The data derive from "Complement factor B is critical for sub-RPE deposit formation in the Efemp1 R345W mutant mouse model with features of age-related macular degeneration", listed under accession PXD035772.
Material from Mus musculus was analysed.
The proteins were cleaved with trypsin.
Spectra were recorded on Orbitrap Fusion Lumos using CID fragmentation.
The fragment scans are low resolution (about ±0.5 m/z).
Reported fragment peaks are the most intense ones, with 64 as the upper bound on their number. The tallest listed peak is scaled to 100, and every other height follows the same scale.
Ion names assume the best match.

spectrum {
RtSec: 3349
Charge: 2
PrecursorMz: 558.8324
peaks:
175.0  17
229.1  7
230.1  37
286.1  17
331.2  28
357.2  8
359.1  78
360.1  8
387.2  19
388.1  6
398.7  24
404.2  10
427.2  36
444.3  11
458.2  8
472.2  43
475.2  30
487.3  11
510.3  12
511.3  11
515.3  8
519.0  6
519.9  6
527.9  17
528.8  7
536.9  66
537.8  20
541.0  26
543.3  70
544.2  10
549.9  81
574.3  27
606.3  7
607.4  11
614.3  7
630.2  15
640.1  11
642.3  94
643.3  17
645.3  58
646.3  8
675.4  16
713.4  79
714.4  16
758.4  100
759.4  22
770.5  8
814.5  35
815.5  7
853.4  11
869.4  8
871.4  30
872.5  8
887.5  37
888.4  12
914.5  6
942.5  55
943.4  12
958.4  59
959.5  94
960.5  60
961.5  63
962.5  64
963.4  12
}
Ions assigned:
175.0,y1
404.2,y4
475.2,y5
574.3,y6
645.3,y7
758.4,y8
359.1,b1
472.2,b2
543.3,b3
642.3,b4
713.4,b5
814.5,b6
871.4,b7
942.5,b8
286.1,y3-17
387.2,y4-17
458.2,y5-17
853.4,b7-18
331.2,a1
444.3,a2
515.3,a3
614.3,a4
914.5,a8
549.9,prec-18(2+)
360.1,b1 13C
388.1,y4-17 13C
544.2,b3 13C
643.3,b4 13C
646.3,y7 13C
714.4,b5 13C
759.4,y8 13C
815.5,b6 13C
872.5,b7 13C
943.4,b8 13C
Sequences that fit: {"[TMT6plex]-ELAVATGAR": "99%"}
Modified residues: a TMT 6/10/11-plex tag on the N-terminus; Explained intensity: 57%; Cleavages seen: 8 of 8; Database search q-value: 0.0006; Protein's organism: Mus musculus; Measured neutral mass: 1115.650 Da; Order taken from the database: none